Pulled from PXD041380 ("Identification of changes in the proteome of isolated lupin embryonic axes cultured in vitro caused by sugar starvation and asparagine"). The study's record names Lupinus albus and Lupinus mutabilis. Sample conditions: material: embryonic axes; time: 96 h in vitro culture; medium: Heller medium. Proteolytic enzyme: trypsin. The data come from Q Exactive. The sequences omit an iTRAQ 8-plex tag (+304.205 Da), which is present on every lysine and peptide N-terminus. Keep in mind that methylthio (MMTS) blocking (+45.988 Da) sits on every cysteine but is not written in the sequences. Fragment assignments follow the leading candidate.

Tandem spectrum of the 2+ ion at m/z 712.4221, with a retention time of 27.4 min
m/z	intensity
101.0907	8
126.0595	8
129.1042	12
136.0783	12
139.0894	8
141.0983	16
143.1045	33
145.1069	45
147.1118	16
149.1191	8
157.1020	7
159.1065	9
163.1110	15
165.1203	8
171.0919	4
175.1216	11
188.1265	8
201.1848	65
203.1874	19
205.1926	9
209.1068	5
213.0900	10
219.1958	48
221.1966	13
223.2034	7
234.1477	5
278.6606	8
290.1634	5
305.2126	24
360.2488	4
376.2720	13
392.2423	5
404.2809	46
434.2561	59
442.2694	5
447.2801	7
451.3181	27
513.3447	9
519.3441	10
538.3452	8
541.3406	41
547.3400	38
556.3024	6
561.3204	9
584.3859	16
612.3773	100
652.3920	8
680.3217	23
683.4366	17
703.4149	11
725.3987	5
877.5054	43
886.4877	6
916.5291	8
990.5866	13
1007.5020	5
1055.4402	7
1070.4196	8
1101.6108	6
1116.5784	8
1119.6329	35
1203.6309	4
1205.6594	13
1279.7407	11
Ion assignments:
434.2561  b1
877.5054  y5
547.3400  b2
451.3181  y1
305.2126  intact tag
990.5866  y6
703.4149  prec-18^2+
519.3441  a2
538.3452  y2
652.3920  y3
886.4877  b5
Peptide: ELPQNSK, 95%
Theoretical neutral mass: 1422.8292 Da | Backbone bonds with an ion: 5 of 6 | Observed mass: 1422.830 Da | Order not fixed by the main ion series: P3-Q4